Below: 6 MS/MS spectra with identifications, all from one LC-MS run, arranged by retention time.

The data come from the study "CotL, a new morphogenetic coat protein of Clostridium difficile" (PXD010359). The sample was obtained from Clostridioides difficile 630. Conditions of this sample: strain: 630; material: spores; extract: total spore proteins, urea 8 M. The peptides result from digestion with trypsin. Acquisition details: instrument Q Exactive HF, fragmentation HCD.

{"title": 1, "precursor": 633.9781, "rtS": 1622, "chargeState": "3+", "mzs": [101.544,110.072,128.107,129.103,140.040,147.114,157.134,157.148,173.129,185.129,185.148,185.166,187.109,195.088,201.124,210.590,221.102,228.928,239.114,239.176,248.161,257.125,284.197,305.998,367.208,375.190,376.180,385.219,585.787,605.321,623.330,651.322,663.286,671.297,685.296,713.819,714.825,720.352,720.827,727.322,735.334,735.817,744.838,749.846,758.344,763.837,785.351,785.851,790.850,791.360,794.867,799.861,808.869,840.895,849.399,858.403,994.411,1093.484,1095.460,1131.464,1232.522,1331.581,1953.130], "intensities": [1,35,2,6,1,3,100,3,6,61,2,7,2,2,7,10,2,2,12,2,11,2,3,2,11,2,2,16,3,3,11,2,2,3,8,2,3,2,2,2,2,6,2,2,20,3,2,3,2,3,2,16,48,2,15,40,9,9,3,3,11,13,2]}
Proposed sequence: ALVTSEEFREDTHHTK
Assignment confidence: very high
Matched intensity: 70%
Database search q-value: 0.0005
Source protein: Biotin carboxylase (accC, Q187P8)
Order taken from the database: A1-L2, T4-S5, F8-D11, T12-H13
Peak assignments:
m/z 147.11: y1
m/z 248.16: y2
m/z 385.22: y3
m/z 623.33: y5
m/z 585.79: y9^2
m/z 714.83: y11^2
m/z 808.87: y13^2
m/z 858.40: y14^2
m/z 185.13: b2
m/z 284.20: b3
m/z 129.10: y1-H2O
m/z 367.21: y3-H2O
m/z 605.32: y5-H2O
m/z 720.35: y6-H2O
m/z 799.86: y13-H2O^2
m/z 749.85: b13-NH3^2
m/z 157.13: a2
m/z 173.13: int VT-CO
m/z 201.12: int VT
m/z 221.10: int TH-H2O
m/z 239.11: int TH
m/z 110.07: immonium H

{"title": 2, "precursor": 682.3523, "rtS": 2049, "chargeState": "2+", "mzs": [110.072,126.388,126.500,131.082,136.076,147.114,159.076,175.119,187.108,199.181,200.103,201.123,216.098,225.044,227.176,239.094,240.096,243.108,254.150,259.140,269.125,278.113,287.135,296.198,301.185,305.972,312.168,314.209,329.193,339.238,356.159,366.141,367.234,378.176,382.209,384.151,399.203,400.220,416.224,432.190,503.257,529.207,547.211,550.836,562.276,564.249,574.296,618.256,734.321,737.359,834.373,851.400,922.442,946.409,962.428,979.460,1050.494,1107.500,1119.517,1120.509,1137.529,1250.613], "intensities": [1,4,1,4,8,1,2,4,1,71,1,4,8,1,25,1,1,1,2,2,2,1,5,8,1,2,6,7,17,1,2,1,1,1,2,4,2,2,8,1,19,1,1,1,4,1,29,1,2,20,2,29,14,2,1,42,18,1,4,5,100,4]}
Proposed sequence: IISAGANYASSPGR
Assignment confidence: very high
Matched intensity: 91%
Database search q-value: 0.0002
Source protein: Sporulation-specific protease (CD630_35690, Q181G9)
Order taken from the database: P12-G13
Peak assignments:
m/z 175.12: y1
m/z 329.19: y3
m/z 416.22: y4
m/z 503.26: y5
m/z 574.30: y6
m/z 737.36: y7
m/z 851.40: y8
m/z 922.44: y9
m/z 979.46: y10
m/z 1050.49: y11
m/z 1137.53: y12
m/z 1250.61: y13
m/z 227.18: b2
m/z 314.21: b3
m/z 312.17: y3-NH3
m/z 399.20: y4-NH3
m/z 834.37: y8-NH3
m/z 962.43: y10-NH3
m/z 1119.52: y12-H2O
m/z 1120.51: y12-NH3
m/z 296.20: b3-H2O
m/z 367.23: b4-H2O
m/z 199.18: a2
m/z 131.08: int SA-CO
m/z 159.08: int SA
m/z 200.10: int AGA
m/z 201.12: int IS
m/z 216.10: int SAG
m/z 243.11: int GAN
m/z 278.11: int NY
m/z 287.14: int SAGA
m/z 136.08: immonium Y

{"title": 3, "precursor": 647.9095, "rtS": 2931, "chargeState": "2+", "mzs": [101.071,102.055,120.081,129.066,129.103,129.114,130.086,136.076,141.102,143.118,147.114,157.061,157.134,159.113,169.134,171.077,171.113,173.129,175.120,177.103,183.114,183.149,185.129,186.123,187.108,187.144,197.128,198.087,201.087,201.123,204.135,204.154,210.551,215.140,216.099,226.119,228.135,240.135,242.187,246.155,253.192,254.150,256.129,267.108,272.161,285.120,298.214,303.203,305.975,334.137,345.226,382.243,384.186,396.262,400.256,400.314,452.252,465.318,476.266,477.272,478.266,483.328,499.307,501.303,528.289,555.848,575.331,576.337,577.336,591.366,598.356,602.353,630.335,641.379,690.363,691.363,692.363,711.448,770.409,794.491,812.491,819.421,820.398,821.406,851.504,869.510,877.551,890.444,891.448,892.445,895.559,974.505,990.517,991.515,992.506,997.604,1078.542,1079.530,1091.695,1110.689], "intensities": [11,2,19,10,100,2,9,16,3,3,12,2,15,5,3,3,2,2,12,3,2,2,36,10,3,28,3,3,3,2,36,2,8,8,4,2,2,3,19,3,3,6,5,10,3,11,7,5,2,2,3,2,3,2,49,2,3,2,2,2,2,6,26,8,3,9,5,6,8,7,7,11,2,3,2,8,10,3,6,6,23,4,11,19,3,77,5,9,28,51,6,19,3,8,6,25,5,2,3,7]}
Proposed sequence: IAIKGPITTPVGK
Assignment confidence: very high
Matched intensity: 58%
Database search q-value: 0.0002
Source protein: Isocitrate dehydrogenase NAD-dependent (icd, Q18A33)
Order taken from the database: P6-I7
Peak assignments:
m/z 147.11: y1
m/z 204.14: y2
m/z 303.20: y3
m/z 400.26: y4
m/z 501.30: y5
m/z 602.35: y6
m/z 812.49: y8
m/z 869.51: y9
m/z 997.60: y10
m/z 499.31: y10^2
m/z 1110.69: y11
m/z 555.85: y11^2
m/z 591.37: y12^2
m/z 185.13: b2
m/z 298.21: b3
m/z 483.33: b5
m/z 895.56: b9
m/z 1091.70: b11
m/z 129.10: y1-H2O
m/z 130.09: y1-NH3
m/z 186.12: y2-H2O
m/z 187.11: y2-NH3
m/z 382.24: y4-H2O
m/z 851.50: y9-H2O
m/z 465.32: b5-H2O
m/z 877.55: b9-H2O
m/z 157.13: a2
m/z 169.13: int PV-CO
m/z 187.14: int IT-CO
m/z 197.13: int PV
m/z 215.14: int IT
m/z 242.19: int IK
m/z 254.15: int PVG
m/z 396.26: int IKGP
Apparently also in the isolation window: GASSVAEDVMVAR [z=2] - b2 129.07, y1 175.12, b3 216.10, y2 246.16, y3 345.23, y4 476.27, y5 575.33, y6 690.36, y8 890.44

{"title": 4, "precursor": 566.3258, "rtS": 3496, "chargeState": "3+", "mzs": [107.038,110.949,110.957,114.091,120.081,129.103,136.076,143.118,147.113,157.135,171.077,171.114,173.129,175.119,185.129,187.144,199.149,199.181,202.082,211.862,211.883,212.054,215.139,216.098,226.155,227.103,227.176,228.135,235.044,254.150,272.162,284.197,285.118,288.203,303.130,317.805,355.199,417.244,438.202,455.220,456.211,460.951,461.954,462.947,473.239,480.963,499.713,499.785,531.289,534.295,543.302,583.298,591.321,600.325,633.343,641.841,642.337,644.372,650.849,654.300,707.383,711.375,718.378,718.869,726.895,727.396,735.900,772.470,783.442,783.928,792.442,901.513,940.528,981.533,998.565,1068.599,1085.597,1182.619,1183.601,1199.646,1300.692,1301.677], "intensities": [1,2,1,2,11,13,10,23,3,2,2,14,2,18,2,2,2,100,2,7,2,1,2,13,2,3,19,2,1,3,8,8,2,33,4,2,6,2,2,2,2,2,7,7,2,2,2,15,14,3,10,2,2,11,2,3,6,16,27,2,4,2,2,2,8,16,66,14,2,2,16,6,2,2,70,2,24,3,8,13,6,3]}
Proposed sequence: IIGLTNSPEKLNEIR
Assignment confidence: very high
Matched intensity: 81%
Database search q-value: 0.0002
Source protein: Putative pyruvate, phosphate dikinase regulatory protein (CD630_24110, Q181Z6)
Order taken from the database: none
Peak assignments:
m/z 175.12: y1
m/z 288.20: y2
m/z 417.24: y3
m/z 531.29: y4
m/z 644.37: y5
m/z 772.47: y6
m/z 901.51: y7
m/z 998.57: y8
m/z 499.79: y8^2
m/z 1085.60: y9
m/z 543.30: y9^2
m/z 1199.65: y10
m/z 600.33: y10^2
m/z 1300.69: y11
m/z 650.85: y11^2
m/z 707.38: y12^2
m/z 735.90: y13^2
m/z 792.44: y14^2
m/z 227.18: b2
m/z 284.20: b3
m/z 981.53: y8-NH3
m/z 534.30: y9-H2O^2
m/z 1182.62: y10-NH3
m/z 591.32: y10-H2O^2
m/z 641.84: y11-H2O^2
m/z 642.34: y11-NH3^2
m/z 726.90: y13-H2O^2
m/z 783.44: y14-H2O^2
m/z 783.93: y14-NH3^2
m/z 199.18: a2
m/z 143.12: int IG-CO
m/z 171.11: int IG
m/z 187.14: int LT-CO
m/z 202.08: int NS
m/z 215.14: int LT
m/z 216.10: int TN
m/z 227.10: int PE
m/z 228.14: int LN
m/z 254.15: int GLT-H2O
m/z 272.16: int GLT
m/z 285.12: int TNS-H2O
m/z 303.13: int TNS
m/z 355.20: int PEK

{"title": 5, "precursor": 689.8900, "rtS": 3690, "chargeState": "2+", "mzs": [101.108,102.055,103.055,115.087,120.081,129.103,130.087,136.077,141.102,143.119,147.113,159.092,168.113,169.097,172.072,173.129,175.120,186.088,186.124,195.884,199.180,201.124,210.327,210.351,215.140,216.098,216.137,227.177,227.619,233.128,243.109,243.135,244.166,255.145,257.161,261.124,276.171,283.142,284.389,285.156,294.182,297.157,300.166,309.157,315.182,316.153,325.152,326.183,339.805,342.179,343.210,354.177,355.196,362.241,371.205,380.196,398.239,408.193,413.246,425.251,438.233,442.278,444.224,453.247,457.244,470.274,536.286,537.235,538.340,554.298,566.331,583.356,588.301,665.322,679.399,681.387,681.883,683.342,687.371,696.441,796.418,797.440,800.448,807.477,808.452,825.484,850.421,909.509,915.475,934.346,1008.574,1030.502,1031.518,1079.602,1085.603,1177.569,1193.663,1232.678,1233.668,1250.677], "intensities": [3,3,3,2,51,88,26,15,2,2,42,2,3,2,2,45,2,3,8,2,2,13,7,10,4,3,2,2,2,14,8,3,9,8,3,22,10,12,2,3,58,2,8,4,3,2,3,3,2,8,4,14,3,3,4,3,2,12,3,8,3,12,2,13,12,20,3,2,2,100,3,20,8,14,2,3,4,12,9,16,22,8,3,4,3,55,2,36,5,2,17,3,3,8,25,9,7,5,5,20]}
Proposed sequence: KGNAVLLEPYFK
Assignment confidence: very high
Matched intensity: 80%
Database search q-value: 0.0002
Source protein: Elongation factor G (fusA, Q18CF4)
Order taken from the database: none
Peak assignments:
m/z 147.11: y1
m/z 294.18: y2
m/z 457.24: y3
m/z 554.30: y4
m/z 683.34: y5
m/z 796.42: y6
m/z 909.51: y7
m/z 1008.57: y8
m/z 1079.60: y9
m/z 1193.66: y10
m/z 1250.68: y11
m/z 186.12: b2
m/z 300.17: b3
m/z 371.21: b4
m/z 470.27: b5
m/z 583.36: b6
m/z 696.44: b7
m/z 825.48: b8
m/z 413.25: b8^2
m/z 1085.60: b10
m/z 1232.68: b11
m/z 129.10: y1-H2O
m/z 130.09: y1-NH3
m/z 276.17: y2-H2O
m/z 536.29: y4-H2O
m/z 665.32: y5-H2O
m/z 1233.67: y11-NH3
m/z 168.11: b2-H2O
m/z 169.10: b2-NH3
m/z 283.14: b3-NH3
m/z 354.18: b4-NH3
m/z 453.25: b5-NH3
m/z 566.33: b6-NH3
m/z 807.48: b8-H2O
m/z 808.45: b8-NH3
m/z 101.11: a1
m/z 343.21: a4
m/z 442.28: a5
m/z 681.39: precursor-NH3^2
m/z 172.07: int GN
m/z 186.09: int NA
m/z 199.18: int LL-CO
m/z 215.14: int LE-CO
m/z 227.18: int LL
m/z 233.13: int PY-CO
m/z 243.11: int GNA
m/z 243.14: int LE
m/z 261.12: int PY
m/z 285.16: int NAV
m/z 342.18: int GNAV
m/z 398.24: int NAVL
m/z 408.19: int PYF
m/z 537.24: int EPYF
m/z 102.06: immonium E
m/z 120.08: immonium F
m/z 136.08: immonium Y
m/z 681.88: precursor-NH3^2+i

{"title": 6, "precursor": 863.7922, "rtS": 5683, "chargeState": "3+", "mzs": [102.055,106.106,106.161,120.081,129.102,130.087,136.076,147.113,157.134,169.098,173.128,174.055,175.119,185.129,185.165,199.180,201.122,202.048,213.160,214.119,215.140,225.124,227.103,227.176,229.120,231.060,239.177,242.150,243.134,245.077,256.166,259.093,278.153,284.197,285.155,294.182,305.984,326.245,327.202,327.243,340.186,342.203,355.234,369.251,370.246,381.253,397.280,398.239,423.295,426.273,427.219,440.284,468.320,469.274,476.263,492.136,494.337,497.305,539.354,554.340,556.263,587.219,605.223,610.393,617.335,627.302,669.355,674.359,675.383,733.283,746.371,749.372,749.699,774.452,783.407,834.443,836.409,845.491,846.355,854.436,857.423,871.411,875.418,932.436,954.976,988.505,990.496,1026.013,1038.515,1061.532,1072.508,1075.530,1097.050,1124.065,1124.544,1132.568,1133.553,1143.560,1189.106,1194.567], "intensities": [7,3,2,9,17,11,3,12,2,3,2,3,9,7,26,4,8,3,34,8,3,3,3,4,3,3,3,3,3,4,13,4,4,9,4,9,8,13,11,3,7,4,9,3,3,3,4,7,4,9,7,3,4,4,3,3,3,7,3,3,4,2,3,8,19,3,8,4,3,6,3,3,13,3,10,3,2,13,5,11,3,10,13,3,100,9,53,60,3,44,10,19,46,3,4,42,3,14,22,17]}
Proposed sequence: LVLAAAAAPSFVQRPPEFPYGMTR
Assignment confidence: high
Matched intensity: 60%
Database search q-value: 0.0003
Source protein: Hydrolase (CD630_28640, Q183V0)
Order taken from the database: L1-V2, P9-R14, P15-E17, F18-T23
Peak assignments:
m/z 175.12: y1
m/z 871.41: y7
m/z 1194.57: y10
m/z 954.98: y16^2
m/z 990.50: y17^2
m/z 1026.01: y18^2
m/z 1061.53: y19^2
m/z 1097.05: y20^2
m/z 1132.57: y21^2
m/z 1189.11: y22^2
m/z 213.16: b2
m/z 326.25: b3
m/z 397.28: b4
m/z 468.32: b5
m/z 539.35: b6
m/z 610.39: b7
m/z 1124.07: y21-NH3^2
m/z 185.17: a2
m/z 157.13: int LA-CO
m/z 169.10: int AP
m/z 185.13: int LA
m/z 214.12: int AAA
m/z 227.10: int PE
m/z 256.17: int LAA
m/z 284.20: int VLA
m/z 285.16: int AAAA
m/z 327.20: int LAAA
m/z 355.23: int VLAA
m/z 102.06: immonium E
m/z 120.08: immonium F
m/z 136.08: immonium Y